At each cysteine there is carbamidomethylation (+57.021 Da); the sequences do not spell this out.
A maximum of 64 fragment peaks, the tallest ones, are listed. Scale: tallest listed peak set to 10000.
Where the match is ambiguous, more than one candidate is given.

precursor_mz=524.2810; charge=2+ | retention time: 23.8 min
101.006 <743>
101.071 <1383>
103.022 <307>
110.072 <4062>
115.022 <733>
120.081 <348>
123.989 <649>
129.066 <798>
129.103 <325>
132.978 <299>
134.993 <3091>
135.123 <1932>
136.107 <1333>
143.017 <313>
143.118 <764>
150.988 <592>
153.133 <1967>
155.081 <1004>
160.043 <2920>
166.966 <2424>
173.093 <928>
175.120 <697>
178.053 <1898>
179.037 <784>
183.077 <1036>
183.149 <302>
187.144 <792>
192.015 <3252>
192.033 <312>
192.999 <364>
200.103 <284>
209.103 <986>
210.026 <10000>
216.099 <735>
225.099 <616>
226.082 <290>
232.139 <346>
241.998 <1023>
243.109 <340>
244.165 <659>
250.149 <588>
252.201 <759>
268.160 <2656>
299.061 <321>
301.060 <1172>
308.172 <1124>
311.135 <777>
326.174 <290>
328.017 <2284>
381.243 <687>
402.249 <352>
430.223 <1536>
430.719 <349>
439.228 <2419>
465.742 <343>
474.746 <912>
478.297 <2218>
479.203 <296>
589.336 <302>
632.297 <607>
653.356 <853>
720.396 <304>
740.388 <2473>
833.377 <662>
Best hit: VAHSGSQIDK(+6.02), 0.99
Mods: a heavy SILAC label on K10
Calculated mass: 1046.5452 Da
Share of listed intensity explained: 33%
Backbone bonds with an ion: 7 of 9
Organism: Mus musculus
Order taken from the database: G5-Q7
Peak assignments: 101.071 -> immonium Q, 110.072 -> immonium H, 135.123 -> y1-H2O, 136.107 -> y1-NH3, 143.118 -> a2, 153.133 -> y1, 250.149 -> y2-H2O, 268.160 -> y2, 308.172 -> b3, 381.243 -> y3, 430.223 -> y8-H2O++, 439.228 -> y8++, 465.742 -> y9-H2O++, 474.746 -> y9++, 653.356 -> y6, 740.388 -> y7

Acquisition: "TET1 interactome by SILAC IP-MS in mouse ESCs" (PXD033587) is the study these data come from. Taxon: Mus musculus. Sample details: material: embryonic stem cells; silac mix: Tet1 FLAG IP (light) vs empty vector IP (heavy). Proteins were proteolysed with trypsin. Instrument used: LTQ Orbitrap Velos. Fragmentation used: HCD.